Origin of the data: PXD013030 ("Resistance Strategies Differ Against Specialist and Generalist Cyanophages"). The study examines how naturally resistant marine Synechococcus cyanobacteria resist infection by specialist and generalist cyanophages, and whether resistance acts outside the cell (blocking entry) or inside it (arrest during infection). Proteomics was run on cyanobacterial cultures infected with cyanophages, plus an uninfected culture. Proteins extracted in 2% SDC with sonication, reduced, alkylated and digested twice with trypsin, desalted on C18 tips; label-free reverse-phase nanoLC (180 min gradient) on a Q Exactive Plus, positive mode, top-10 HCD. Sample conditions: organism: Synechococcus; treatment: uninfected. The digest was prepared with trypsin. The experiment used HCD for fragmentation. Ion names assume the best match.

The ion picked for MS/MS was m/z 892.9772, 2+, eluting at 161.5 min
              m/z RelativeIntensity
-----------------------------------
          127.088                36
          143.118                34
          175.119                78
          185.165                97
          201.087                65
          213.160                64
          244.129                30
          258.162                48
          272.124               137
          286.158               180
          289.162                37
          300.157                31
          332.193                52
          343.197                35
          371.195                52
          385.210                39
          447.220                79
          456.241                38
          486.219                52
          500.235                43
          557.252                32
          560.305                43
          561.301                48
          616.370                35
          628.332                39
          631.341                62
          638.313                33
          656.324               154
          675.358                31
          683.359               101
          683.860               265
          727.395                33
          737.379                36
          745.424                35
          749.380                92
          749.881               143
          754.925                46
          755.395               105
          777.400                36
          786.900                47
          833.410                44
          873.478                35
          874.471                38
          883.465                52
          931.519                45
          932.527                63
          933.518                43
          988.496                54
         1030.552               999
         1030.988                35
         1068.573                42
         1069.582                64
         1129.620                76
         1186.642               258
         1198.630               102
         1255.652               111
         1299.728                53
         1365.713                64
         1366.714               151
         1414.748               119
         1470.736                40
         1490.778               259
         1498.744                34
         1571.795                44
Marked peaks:
175.119 y1 +R
561.301 y5
1030.552 y10
1129.620 y11 +V
1186.642 y12 +G
1299.728 y13 +L
1414.748 y14 +D
201.087 b2 +AE
272.124 b3 +A
371.195 b4 +V
486.219 b5 +D
656.324 b7 +LG
755.395 b8 +V
638.313 b7-H2O
737.379 b8-H2O
244.129 a3
343.197 a4
628.332 a7
727.395 a8
300.157 int EAV
385.210 int VDLG
Peptide call: AEAVDLGVPATSIGLTDR - 99%
Modified residues: none
Theoretical neutral mass: 1783.9316 Da
Share of listed intensity explained: 45%
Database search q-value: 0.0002
Residues whose order the peaks leave open: A1-E2, P9-I13, G14-D17
Likely co-fragmented peptide: VWMPEAHSVTLLEGGR [z=2] - y3 289.162, y7 745.424, y9 931.519, y10 1068.573, y13 1365.713